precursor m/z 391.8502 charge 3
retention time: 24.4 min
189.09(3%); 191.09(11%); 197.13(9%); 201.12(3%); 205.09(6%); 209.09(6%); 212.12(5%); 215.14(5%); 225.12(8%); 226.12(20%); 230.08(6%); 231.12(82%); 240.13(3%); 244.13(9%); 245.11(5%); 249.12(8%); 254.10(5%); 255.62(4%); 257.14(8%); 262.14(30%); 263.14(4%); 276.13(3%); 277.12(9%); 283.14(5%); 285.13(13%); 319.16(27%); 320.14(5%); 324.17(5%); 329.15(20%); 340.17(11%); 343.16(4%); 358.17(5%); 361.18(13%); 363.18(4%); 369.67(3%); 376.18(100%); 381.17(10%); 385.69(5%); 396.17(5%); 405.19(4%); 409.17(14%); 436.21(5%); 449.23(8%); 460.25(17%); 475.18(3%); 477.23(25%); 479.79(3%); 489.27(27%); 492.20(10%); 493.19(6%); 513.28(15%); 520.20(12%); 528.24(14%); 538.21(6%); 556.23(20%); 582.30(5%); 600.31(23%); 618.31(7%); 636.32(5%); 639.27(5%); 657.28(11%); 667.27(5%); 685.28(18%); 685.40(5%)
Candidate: C(pyrocam)KHFELGGDK
Match probability: 70%
Neutral mass: 1172.529 Da
Identified fragments: y2 262.14 | y3 319.16 | y4 376.18 | y5 489.27 | y6 618.31 | b3 409.17 | b3++ 205.09 | b4 556.23 | b5 685.28 | y2-H2O 244.13 | y2-NH3 245.11 | y4-H2O 358.17 | y6-H2O 600.31 | b2-H2O 254.10 | b5-H2O 667.27 | a3 381.17 | a4 528.24 | a5 657.28 | internal GGD 230.08 | internal FE-CO 249.12 | internal HF-CO 257.14 | internal FE 277.12 | internal HF 285.13 | internal LGGD 343.16

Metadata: Sample from Homo sapiens. The sample: material: cells (anti-HA immunoprecipitate); genotype: HA-iRhom2 wild type; treatment: KRAS G12V expression; medium: DMEM high glucose with 10% FBS; extract: anti-HA pull-down, on-bead tryptic digest. The digestion used trypsin. Instrument: Q Exactive (fragmentation by HCD).